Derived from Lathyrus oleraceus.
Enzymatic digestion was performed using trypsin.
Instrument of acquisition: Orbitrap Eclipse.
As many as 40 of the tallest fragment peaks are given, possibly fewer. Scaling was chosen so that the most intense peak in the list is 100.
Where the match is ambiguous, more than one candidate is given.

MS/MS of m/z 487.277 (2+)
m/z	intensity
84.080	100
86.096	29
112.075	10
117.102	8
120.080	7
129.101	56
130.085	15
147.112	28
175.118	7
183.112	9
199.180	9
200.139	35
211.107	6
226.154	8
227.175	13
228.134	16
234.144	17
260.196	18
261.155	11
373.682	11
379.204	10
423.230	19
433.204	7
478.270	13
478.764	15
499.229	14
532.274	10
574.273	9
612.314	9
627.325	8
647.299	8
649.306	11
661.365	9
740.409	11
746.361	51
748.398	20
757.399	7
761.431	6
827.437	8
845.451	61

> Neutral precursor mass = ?
A neutral mass of 972.539 Da follows from (m/z − 1.00728) × 2.

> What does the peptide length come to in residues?
Residues: 8.

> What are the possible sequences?
KPSWQISK
Probability: 0.99
Competing matches: none close

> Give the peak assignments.
imm. K-NH3 (84.08), y7 (845.45), y1-H2O (129.10), imm. L/I (86.10), y1 (147.11), y6 (748.40), y7²⁺ (423.23), y2 (234.14), y1-NH3 (130.09), p-NH3²⁺ (478.76), int PSWQ (499.23), p-H2O²⁺ (478.27), b6 (740.41), int PSWQI (612.31), y5 (661.37), b2 (226.15), b5 (627.33), b7 (827.44)

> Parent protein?
ATP-dependent Clp protease proteolytic subunit (clpP, A0A0F6NG99, Pisum sativum), residues 164 to 171.

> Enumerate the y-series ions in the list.
y1, y2, y5, y6 and y7.